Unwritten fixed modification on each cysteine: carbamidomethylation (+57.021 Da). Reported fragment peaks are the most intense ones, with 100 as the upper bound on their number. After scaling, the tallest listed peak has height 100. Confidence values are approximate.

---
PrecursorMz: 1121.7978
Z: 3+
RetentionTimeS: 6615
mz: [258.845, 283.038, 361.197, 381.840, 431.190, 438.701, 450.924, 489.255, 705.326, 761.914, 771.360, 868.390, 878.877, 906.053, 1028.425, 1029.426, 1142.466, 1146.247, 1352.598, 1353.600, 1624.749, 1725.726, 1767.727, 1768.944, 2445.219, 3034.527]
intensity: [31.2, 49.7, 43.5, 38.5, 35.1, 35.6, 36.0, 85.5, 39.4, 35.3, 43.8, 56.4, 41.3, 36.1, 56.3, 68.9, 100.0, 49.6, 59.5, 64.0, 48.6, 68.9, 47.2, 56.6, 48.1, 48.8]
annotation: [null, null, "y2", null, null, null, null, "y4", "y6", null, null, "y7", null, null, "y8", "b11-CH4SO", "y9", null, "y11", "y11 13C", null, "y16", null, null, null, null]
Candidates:
1. ETM[Oxidation]VCAGGDGVISGCQGDSGGPLNCYTDGAWR, probability 90%
Mods: oxidation on M3 | Molecular formula: C135H207N41O52S4 | Calculated mass: 3362.3697 Da | Precursor mass error: +0.6 ppm | Bonds covered: 8 of 31 | Neutral mass: 3362.372 Da

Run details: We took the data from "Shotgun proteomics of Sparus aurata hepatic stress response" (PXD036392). The specimen is from Sparus aurata. Recorded for this sample: material: liver; trial: net handling; time: 45 days. The digesting enzyme was trypsin. Measured on Q Exactive.